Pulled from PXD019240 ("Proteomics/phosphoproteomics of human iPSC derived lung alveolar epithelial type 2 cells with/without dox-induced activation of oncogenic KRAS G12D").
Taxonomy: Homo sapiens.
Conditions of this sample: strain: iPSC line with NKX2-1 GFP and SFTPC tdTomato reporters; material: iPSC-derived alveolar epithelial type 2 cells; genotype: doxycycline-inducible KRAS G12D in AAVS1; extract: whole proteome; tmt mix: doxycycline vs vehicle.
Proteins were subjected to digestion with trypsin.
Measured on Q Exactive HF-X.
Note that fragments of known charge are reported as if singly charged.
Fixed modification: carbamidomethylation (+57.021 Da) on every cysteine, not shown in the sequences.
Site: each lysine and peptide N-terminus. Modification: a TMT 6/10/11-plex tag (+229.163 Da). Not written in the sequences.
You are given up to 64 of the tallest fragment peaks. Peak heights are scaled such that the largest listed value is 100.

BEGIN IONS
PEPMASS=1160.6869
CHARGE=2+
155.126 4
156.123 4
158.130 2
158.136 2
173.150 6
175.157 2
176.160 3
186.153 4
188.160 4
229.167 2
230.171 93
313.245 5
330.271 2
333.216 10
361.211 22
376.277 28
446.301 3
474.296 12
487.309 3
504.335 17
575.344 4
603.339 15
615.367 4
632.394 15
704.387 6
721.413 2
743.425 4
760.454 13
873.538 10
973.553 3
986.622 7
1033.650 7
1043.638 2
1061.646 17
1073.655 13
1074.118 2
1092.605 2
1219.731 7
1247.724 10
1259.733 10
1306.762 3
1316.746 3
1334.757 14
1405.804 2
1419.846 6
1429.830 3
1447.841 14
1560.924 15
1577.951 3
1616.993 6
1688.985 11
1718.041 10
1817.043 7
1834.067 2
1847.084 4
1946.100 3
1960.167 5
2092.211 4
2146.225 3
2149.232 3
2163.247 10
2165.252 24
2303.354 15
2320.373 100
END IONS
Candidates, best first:
1) MLETKWSLLQQQK (confident, 99%)
Monoisotopic mass: 2319.3593 Da | Share of listed intensity explained: 82% | Backbone bonds with an ion: 12 of 12 | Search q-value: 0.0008 | Measured neutral mass: 2319.359 Da
Fragment matches:
mz,ion
2320.373,precursor
230.171,intact tag
376.277,y1
361.211,b1
504.335,y2
1061.646,b5
632.394,y3
603.339,b3
1560.924,b9
1334.757,b7
1447.841,b8
760.454,y4
1073.655,y7
474.296,b2
1688.985,b10
873.538,y5
1259.733,y8
1718.041,y10
333.216,a1
1247.724,b6
1817.043,b11
986.622,y6
1033.650,a5
1219.731,a6
704.387,b4
1419.846,a8
1616.993,y9
1960.167,y12
615.367,y3-NH3
743.425,y4-NH3
1847.084,y11
575.344,a3
1316.746,b7-H2O
446.301,a2
487.309,y2-NH3
1306.762,a7
1429.830,b8-H2O
1043.638,b5-H2O